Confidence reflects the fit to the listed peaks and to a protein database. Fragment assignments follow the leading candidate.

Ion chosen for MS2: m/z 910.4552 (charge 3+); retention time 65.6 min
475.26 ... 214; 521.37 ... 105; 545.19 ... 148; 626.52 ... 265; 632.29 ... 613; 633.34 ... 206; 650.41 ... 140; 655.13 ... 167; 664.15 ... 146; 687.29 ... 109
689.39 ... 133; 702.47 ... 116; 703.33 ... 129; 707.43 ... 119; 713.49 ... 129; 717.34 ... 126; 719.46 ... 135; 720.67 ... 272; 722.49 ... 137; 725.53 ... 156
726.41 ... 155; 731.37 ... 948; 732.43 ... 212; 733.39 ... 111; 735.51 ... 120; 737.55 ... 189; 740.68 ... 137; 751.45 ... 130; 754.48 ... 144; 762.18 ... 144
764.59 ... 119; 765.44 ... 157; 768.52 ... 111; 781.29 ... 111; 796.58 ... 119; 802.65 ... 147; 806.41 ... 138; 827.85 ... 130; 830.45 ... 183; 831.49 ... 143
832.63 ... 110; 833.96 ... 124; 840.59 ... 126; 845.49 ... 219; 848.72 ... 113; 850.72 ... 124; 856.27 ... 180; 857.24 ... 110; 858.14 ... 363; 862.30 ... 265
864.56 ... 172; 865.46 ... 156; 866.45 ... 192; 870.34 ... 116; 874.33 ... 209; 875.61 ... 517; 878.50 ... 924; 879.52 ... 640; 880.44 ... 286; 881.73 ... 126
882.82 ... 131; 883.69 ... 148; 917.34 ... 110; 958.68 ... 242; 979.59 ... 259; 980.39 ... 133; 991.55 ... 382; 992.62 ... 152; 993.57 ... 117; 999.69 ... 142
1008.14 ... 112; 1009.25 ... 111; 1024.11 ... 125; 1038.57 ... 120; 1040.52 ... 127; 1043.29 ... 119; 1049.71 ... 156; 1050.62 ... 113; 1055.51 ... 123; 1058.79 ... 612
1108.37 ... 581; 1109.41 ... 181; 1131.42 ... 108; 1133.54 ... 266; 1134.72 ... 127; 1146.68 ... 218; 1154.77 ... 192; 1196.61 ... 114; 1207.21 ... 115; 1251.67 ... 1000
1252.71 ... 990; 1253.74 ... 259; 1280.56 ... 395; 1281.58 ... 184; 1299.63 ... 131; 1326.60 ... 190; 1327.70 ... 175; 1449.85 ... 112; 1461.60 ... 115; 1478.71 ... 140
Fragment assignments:
632.29  y5
731.37  y6
878.50  y7
991.55  y8
1251.67  y10
1449.85  y12
725.53  y12^2
1108.37  b10
1280.56  b11
689.39  b12^2
1478.71  b13
1049.71  b18^2
475.26  b5-H2O
707.43  a7
633.34  y5+i
732.43  y6+i
879.52  y7+i
992.62  y8+i
1109.41  b10+i
1281.58  b11+i
Shortlist:
1. PKPVANQEDED(cam)PTPYLFVSLEQR - 45%
2. PKPVANQEDE(cam)DPTPYLFVSLEQR - 30%
3. PKPVANQED(cam)EDPTPYLFVSLEQR - 10%
Measured neutral mass: 2728.344 Da

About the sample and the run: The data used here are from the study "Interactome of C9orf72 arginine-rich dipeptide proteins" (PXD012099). This sample is of Drosophila melanogaster origin. The study identifies in vivo interaction partners of the toxic C9orf72 arginine-rich dipeptide repeat proteins (polyGR, polyPR) in adult Drosophila neurons. Tagged dipeptide proteins were expressed in adult neurons and purified by tandem affinity purification for LC-MS/MS, with polyGA as negative control and three independent replicates. Sample details: material: brain (adult neurons); genotype: elavGS-driven polyPR (90-100 repeats) with GSTAP tag; treatment: bait: polyPR; extract: tandem affinity purification (GSTAP). For digestion, trypsin was used. Peptides were fragmented with CID and the spectra were recorded on LTQ Orbitrap Velos. MS2 resolution: low (0.5 m/z tolerance).